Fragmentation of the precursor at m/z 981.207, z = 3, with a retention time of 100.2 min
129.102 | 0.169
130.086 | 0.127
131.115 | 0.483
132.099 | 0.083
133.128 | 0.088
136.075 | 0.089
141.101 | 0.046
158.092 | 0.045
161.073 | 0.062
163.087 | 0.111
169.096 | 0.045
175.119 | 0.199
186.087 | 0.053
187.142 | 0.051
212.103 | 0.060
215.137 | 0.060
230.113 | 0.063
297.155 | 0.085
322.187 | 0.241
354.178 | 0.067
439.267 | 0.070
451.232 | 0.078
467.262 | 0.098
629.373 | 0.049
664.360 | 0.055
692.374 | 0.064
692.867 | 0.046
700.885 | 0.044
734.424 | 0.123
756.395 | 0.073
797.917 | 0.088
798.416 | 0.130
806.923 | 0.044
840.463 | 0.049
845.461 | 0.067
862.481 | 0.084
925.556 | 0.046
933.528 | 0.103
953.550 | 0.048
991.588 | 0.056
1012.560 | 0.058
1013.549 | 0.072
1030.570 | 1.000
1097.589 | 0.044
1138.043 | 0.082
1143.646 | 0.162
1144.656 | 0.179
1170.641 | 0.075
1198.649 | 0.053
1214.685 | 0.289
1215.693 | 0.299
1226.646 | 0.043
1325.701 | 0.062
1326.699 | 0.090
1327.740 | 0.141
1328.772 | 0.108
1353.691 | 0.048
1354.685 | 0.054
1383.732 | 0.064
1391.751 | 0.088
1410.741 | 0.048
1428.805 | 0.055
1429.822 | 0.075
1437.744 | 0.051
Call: [Dimethyl:2H(4)]-QTVNRGPGLGSTQGQTIALPAQGLIEFR
Confidence: tentative
Assigned peaks: {"a1": 133.128, "int. PA-28": 141.101, "y1-17": 158.092, "int. PA": 169.096, "y1": 175.119, "int. QG": 186.087, "int. GPG": 212.103, "int. TQ": 230.113, "int. PAQ": 297.155, "y2": 322.187, "int. PAQG": 354.178, "y3": 451.232, "y8(2+)": 467.262, "y6": 734.424, "y7-17": 845.461, "y7": 862.481, "y8": 933.528, "y9-18": 1012.560, "y9-17": 1013.549, "y9": 1030.570, "y10": 1143.646, "y10 iso1": 1144.656, "y11": 1214.685, "y11 iso1": 1215.693, "y13": 1428.805}

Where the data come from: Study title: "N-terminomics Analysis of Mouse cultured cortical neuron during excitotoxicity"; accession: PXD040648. The sample derives from Mus musculus. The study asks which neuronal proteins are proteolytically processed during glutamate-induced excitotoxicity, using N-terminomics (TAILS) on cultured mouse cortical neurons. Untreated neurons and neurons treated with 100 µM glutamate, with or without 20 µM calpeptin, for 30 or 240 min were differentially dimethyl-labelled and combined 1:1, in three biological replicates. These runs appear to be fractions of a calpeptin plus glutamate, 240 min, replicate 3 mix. Protease: trypsin. The instrument was LTQ Orbitrap, and the fragmentation method was HCD.